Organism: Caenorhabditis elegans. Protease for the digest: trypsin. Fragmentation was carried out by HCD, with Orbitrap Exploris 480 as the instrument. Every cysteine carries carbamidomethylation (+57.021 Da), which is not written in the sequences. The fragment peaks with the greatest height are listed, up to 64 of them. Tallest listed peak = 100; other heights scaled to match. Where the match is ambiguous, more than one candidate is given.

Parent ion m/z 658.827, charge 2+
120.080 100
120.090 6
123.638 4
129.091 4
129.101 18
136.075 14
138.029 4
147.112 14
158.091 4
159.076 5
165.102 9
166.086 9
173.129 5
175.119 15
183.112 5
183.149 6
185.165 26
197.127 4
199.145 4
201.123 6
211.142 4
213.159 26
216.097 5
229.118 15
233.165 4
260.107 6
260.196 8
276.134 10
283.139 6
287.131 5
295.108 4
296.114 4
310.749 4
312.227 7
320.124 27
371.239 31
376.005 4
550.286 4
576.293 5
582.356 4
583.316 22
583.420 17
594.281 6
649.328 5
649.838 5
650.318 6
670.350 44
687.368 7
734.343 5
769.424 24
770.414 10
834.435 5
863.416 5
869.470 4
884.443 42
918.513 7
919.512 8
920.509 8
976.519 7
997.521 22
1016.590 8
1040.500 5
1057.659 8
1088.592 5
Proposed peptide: DGFLDVSPDPVR (confidence 0.99)
Modifications: none | Intensity explained: 50% | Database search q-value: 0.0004 | Species: Caenorhabditis elegans | Observed mass: 1315.639 Da | Order taken from the database: D1-F3, P8-D9, P10-V11
Fragment matches: y1 +R (175.12); y3 +PV (371.24); y5 +PD (583.32); y6 +S (670.35); y7 +V (769.42); y8 +D (884.44); y9 +L (997.52); b3 +DGF (320.12); y1-17 (158.09); p-17^2+ (650.32); PV internal (197.13); LD-28 internal (201.12); LD internal (229.12); F immonium (120.08)